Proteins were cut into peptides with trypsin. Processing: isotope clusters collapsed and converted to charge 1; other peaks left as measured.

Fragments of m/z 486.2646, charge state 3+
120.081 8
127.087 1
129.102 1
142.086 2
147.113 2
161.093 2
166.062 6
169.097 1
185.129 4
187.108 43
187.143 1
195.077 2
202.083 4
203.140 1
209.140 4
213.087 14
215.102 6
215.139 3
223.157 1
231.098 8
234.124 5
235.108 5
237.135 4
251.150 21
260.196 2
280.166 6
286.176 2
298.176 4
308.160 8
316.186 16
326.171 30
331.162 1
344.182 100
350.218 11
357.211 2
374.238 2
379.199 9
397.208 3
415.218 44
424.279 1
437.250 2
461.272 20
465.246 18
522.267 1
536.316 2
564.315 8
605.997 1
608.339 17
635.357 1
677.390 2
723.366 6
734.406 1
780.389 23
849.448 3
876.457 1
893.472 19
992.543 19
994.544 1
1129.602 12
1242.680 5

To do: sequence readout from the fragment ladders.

Since the precursor at m/z 486.2646 has charge 3+, its neutral mass is 1455.772 Da.

From the C-terminus, the y series, with water plus one proton (19.018) as its origin:
y1 147.113: +128.095 = K
y2 260.196: +113.083 = L/I
y3 374.238: +114.042 = N
y4 461.272: +87.034 = S
y5 608.339: +147.067 = F
y6 723.366: +115.027 = perhaps D
y7 780.389: +57.023 = G
y8 893.472: +113.083 = L/I
y9 992.543: +99.071 = V
y10 1129.602: +137.059 = H
y11 1242.680: +113.078 = L/I
The whole peptide (MH+) lies 214.10 above the last y ion, matching maybe D + V; order not shown

b ions, from the N-terminus, starting at a proton (1.007):
b2 215.102: +214.095 = maybe D + V; order not shown
b4 465.246: +250.144 = maybe H + L/I; order not shown
b5 564.315: +99.069 = V
b6 677.390: +113.075 = L/I
b8 849.448: +172.058 = maybe D + G; order not shown

The steps fix [214.095]LHVLG[115.027]FSNLK, where a mass stands for residues that they leave open. L is written for L/I.

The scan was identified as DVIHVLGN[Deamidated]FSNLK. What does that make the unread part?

214.095 Da is DV, whose residues add up to 214.095.
115.027 Da is N[Deamidated], whose residues add up to 115.027.
The peptide's calculated mass is 1455.772 Da.

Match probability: 99%
Ions assigned: 147.113 [y1]; 260.196 [y2]; 374.238 [y3]; 461.272 [y4]; 608.339 [y5]; 723.366 [y6]; 780.389 [y7]; 893.472 [y8]; 992.543 [y9]; 1129.602 [y10]; 1242.680 [y11]; 215.102 [b2]; 465.246 [b4]; 564.315 [b5]; 677.390 [b6]; 849.448 [b8]; 129.102 [y1-H2O]; 357.211 [y3-NH3]; 876.457 [y8-NH3]; 187.108 [a2]; 437.250 [a4]; 536.316 [a5]; 350.218 [int. VIH]; 120.081 [imm(F)]